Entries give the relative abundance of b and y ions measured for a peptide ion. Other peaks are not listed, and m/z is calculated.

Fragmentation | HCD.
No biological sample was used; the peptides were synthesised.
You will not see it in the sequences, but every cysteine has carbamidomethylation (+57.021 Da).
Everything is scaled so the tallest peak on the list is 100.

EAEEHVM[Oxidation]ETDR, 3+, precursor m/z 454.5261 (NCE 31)
	175.119 (int. 82) [y1]
	201.087 (int. 6) [b2]
	290.146 (int. 24) [y2]
	334.139 (int. 4) [y5 2+]
	391.194 (int. 60) [y3]
	452.203 (int. 100) [y7 2+]
	516.724 (int. 46) [y8 2+]
	520.236 (int. 82) [y4]
	581.246 (int. 71) [y9 2+]
	616.764 (int. 30) [y10 2+]
	667.272 (int. 70) [y5]
	766.340 (int. 56) [y6]

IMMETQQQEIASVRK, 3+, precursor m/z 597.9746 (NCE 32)
	147.113 (int. 3) [y1]
	245.132 (int. 33) [b2]
	280.679 (int. 1) [y5 2+]
	303.214 (int. 9) [y2]
	337.221 (int. 2) [y6 2+]
	376.172 (int. 3) [b3]
	402.282 (int. 4) [y3]
	465.772 (int. 1) [y8 2+]
	489.314 (int. 20) [y4]
	505.215 (int. 2) [b4]
	529.801 (int. 4) [y9 2+]
	560.352 (int. 37) [y5]
	593.831 (int. 7) [y10 2+]
	644.354 (int. 40) [y11 2+]
	673.436 (int. 21) [y6]
	708.876 (int. 30) [y12 2+]
	774.396 (int. 100) [y13 2+]
	802.478 (int. 23) [y7]
	839.916 (int. 37) [y14 2+]
	930.537 (int. 20) [y8]
	1058.595 (int. 17) [y9]
	1119.481 (int. 1) [b9]
	1186.654 (int. 5) [y10]
	1287.702 (int. 5) [y11]
	1416.744 (int. 2) [y12]

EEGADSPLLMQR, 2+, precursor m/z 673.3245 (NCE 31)
	175.119 (int. 9) [y1]
	259.092 (int. 13) [b2]
	303.178 (int. 17) [y2]
	316.114 (int. 8) [b3]
	379.223 (int. 12) [y6 2+]
	387.151 (int. 2) [b4]
	422.739 (int. 3) [y7 2+]
	434.218 (int. 38) [y3]
	547.302 (int. 31) [y4]
	589.210 (int. 1) [b6]
	660.386 (int. 13) [y5]
	757.439 (int. 100) [y6]
	844.471 (int. 61) [y7]
	959.498 (int. 54) [y8]
	1030.535 (int. 10) [y9]
	1087.556 (int. 48) [y10]

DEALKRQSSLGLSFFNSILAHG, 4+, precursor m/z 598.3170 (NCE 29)
	199.113 (int. 2) [y4 2+]
	213.098 (int. 47) [y2]
	245.077 (int. 16) [b2]
	255.655 (int. 4) [y5 2+]
	284.135 (int. 32) [y3]
	299.171 (int. 2) [y6 2+]
	316.114 (int. 22) [b3]
	356.193 (int. 4) [y7 2+]
	397.219 (int. 71) [y4]
	429.198 (int. 6) [b4]
	429.727 (int. 8) [y8 2+]
	462.584 (int. 3) [b13 3+]
	503.261 (int. 5) [y9 2+]
	508.262 (int. 2) [b9 2+]
	510.303 (int. 41) [y5]
	564.804 (int. 3) [b10 2+]
	593.315 (int. 14) [b11 2+]
	597.336 (int. 57) [y6]
	627.655 (int. 17) [b17 3+]
	649.857 (int. 28) [b12 2+]
	693.373 (int. 100) [b13 2+]
	711.378 (int. 65) [y7]
	713.394 (int. 7) [b6]
	766.907 (int. 94) [b14 2+]
	840.441 (int. 28) [b15 2+]
	858.447 (int. 17) [y8]
	897.463 (int. 14) [b16 2+]
	940.979 (int. 6) [b17 2+]

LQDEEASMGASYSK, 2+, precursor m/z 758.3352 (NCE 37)
	147.113 (int. 33) [y1]
	234.145 (int. 93) [y2]
	242.150 (int. 82) [b2]
	357.177 (int. 51) [b3]
	397.208 (int. 44) [y3]
	484.240 (int. 93) [y4]
	555.277 (int. 34) [y5]
	612.299 (int. 100) [y6]
	743.339 (int. 48) [y7]
	830.371 (int. 99) [y8]
	901.408 (int. 64) [y9]
	1030.451 (int. 46) [y10]
	1159.494 (int. 31) [y11]
	1274.521 (int. 73) [y12]

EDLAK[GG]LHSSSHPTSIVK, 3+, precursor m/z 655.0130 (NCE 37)
	147.113 (int. 77) [y1]
	245.077 (int. 76) [b2]
	246.181 (int. 32) [y2]
	322.703 (int. 12) [y6 2+]
	358.161 (int. 22) [b3]
	429.198 (int. 9) [b4]
	446.297 (int. 15) [y4]
	521.780 (int. 15) [y10 2+]
	547.345 (int. 13) [y5]
	590.309 (int. 28) [y11 2+]
	644.398 (int. 100) [y6]
	646.852 (int. 17) [y12 2+]
	767.920 (int. 10) [y13 2+]
	803.439 (int. 14) [y14 2+]
	955.521 (int. 15) [y9]
	1042.553 (int. 50) [y10]
	1179.612 (int. 26) [y11]

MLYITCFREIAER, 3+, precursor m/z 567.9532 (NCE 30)
	175.119 (int. 5) [y1]
	245.132 (int. 11) [b2]
	408.195 (int. 3) [b3]
	488.283 (int. 2) [y4]
	540.766 (int. 2) [y8 2+]
	591.290 (int. 23) [y9 2+]
	647.832 (int. 27) [y10 2+]
	729.364 (int. 100) [y11 2+]
	785.906 (int. 22) [y12 2+]

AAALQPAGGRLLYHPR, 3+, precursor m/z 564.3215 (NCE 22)
	143.081 (int. 6) [b2]
	214.119 (int. 12) [b3]
	327.203 (int. 11) [b4]
	455.261 (int. 11) [b5]
	534.807 (int. 1) [y9 2+]
	570.325 (int. 2) [y10 2+]
	618.852 (int. 100) [y11 2+]
	682.881 (int. 42) [y12 2+]
	739.423 (int. 13) [y13 2+]
	774.942 (int. 19) [y14 2+]

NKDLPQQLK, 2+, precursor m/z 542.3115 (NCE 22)
	147.113 (int. 10) [y1]
	243.145 (int. 38) [b2]
	260.197 (int. 8) [y2]
	358.172 (int. 33) [b3]
	388.255 (int. 4) [y3]
	412.717 (int. 4) [b7 2+]
	469.259 (int. 4) [b8 2+]
	471.256 (int. 45) [b4]
	485.290 (int. 29) [y8 2+]
	613.367 (int. 78) [y5]
	696.367 (int. 3) [b6]
	726.451 (int. 34) [y6]
	824.426 (int. 7) [b7]
	841.478 (int. 100) [y7]
	937.510 (int. 10) [b8]

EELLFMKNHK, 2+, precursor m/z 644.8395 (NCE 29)
	147.113 (int. 52) [y1]
	259.092 (int. 100) [b2]
	372.177 (int. 20) [b3]
	459.255 (int. 15) [y7 2+]
	515.797 (int. 75) [y8 2+]
	580.318 (int. 18) [y9 2+]
	917.503 (int. 76) [y7]
	1030.587 (int. 38) [y8]
	1142.566 (int. 14) [b9]